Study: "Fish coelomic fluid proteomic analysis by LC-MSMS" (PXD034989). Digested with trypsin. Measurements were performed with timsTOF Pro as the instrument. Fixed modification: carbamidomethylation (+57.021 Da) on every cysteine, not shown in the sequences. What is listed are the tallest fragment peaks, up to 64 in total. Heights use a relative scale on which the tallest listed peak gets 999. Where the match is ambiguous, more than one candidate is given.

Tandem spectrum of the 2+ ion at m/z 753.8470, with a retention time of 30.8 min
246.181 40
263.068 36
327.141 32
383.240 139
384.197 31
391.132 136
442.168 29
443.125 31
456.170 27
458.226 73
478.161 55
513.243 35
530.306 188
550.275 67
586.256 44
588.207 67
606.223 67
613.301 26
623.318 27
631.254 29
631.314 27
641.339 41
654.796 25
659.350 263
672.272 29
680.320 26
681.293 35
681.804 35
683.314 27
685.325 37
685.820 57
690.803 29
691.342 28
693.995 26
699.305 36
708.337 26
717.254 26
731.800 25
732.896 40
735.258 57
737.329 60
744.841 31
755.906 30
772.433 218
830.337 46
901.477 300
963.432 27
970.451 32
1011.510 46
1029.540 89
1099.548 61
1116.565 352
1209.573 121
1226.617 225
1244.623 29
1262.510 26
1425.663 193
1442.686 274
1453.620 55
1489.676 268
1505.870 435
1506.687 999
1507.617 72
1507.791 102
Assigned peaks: 246.181 y2 +VK, 383.240 y3 +H, 530.306 y4 +F, 659.350 y5 +E, 772.433 y6 +I, 901.477 y7 +E, 1029.540 y8 +Q, 1116.565 y9 +S, 1244.623 y10 +Q, 680.320 y11++ +D, 263.068 b2 +M(ox)D, 391.132 b3 +Q, 478.161 b4 +S, 606.223 b5 +Q, 735.258 b6 +E, 631.254 b10++, 641.339 y5-H2O, 1011.510 y8-H2O, 1099.548 y9-NH3, 550.275 y9-NH3++, 1226.617 y10-H2O, 588.207 b5-H2O, 717.254 b6-H2O, 830.337 b7-H2O, 672.272 b11-NH3++, 744.841 p-H2O++, 1506.687 p, 458.226 internal SQEI, 513.243 internal EFHV
Peptide call: M(ox)DQSQEIEFHVK, probability 99%
Modified residues: oxidation on M1 | Chemical formula: C64H99N17O23S | Error: -1.7 ppm | Intensity explained: 61% | Observed mass: 1505.679 Da | Order not shown by the fragments: V11-K12